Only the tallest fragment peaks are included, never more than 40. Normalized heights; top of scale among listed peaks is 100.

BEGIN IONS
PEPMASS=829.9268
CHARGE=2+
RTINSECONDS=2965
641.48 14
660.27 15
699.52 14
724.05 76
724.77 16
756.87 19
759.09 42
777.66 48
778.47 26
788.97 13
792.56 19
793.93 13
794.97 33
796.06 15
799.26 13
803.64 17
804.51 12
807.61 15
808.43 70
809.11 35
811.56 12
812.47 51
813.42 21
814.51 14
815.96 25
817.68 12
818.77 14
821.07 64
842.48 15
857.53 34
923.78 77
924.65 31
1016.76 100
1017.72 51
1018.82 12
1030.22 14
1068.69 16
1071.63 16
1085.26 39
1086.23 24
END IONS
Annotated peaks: none
Sequence: unknown

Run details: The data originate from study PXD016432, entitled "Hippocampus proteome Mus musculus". Sample source (organism): Mus musculus. The protease here was trypsin. The peptide ions were fragmented by CID; the mass spectrometer was Orbitrap Fusion ETD. Fragment masses are of low resolution, good to about 0.5 m/z.